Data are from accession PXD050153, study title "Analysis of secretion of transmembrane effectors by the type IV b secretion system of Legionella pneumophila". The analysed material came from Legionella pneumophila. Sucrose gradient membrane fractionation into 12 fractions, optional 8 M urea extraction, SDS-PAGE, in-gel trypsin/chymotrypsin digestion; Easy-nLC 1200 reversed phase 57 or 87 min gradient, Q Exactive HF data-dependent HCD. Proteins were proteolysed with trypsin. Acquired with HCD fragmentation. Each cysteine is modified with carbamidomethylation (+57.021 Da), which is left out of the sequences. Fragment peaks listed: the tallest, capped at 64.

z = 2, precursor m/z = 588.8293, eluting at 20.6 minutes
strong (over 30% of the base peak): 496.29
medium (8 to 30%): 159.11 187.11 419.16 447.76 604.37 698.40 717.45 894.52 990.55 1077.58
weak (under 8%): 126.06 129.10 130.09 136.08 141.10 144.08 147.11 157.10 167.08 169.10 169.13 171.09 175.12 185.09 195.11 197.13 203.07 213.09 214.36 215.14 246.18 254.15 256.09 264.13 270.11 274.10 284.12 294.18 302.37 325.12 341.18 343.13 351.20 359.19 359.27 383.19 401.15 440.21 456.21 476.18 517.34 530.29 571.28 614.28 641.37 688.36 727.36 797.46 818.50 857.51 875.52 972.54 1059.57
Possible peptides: {"VSN[+0.9840]GTLSGTIVK": "near certain"}
Modified residues: deamidation on N3
Molecular formula: C50H89N13O19
Error: +3.6 ppm
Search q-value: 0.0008
Observed mass: 1175.644 Da
Stretches of unproven order: G8-T9
Fragment assignments:
990.55,y10
604.37,y6
159.11,a2
1077.58,y11
187.11,b2
717.45,y7
875.52,y9
517.34,y5
147.11,y1
818.50,y8
1059.57,y11-18
246.18,y2
972.54,y10-18
129.10,y1-18
359.19,internal-GTLS
284.12,b3-18
130.09,y1-17
359.27,y3
857.51,y9-18
274.10,internal-N[+0.9840]GT
530.29,y11-18(2+)
169.10,b2-18
256.09,internal-N[+0.9840]GT-18